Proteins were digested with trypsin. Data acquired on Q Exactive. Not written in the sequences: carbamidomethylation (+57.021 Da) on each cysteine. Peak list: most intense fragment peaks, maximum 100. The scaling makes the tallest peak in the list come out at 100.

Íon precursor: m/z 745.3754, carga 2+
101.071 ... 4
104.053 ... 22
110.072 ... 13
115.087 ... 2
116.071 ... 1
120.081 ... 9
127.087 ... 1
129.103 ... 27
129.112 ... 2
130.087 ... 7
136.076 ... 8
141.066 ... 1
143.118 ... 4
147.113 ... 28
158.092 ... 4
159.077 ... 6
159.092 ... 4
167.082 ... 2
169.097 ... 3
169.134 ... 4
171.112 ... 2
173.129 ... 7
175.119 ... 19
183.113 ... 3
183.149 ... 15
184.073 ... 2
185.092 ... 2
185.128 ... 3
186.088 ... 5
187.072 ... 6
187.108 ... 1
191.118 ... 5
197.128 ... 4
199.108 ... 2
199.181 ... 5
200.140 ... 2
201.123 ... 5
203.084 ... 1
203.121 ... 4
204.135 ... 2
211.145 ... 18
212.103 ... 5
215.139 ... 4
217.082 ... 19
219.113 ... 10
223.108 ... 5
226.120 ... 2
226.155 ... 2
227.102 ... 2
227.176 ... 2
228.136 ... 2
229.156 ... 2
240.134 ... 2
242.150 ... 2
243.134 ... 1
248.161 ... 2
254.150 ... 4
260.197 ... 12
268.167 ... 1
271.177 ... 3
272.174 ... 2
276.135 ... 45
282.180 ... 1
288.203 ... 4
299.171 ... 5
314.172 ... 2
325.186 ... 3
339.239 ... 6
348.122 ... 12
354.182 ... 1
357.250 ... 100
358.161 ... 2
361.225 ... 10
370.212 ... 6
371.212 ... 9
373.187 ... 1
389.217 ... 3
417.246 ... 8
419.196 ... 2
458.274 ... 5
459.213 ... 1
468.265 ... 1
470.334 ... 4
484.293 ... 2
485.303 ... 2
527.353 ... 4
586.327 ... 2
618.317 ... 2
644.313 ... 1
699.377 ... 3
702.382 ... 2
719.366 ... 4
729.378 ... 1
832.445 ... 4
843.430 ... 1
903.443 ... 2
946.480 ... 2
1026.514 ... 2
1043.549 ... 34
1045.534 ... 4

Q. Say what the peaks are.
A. [(175.12, "y1 +R"), (417.25, "y3 +LE"), (618.32, "y5 +SN"), (719.37, "y6 +T"), (832.45, "y7 +L"), (1043.55, "y9 +PN"), (217.08, "b2 +TD"), (348.12, "b3 +M"), (158.09, "y1-NH3"), (1026.51, "y9-NH3"), (325.19, "int. PNL"), (104.05, "immonium M"), (129.11, "immonium R")]

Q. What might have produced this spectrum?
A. TDMVPNLTSNLER 90%

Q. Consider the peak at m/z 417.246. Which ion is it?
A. m/z 417.246 is labelled y3, which refers to the last 3 residues (LER), charge 1+.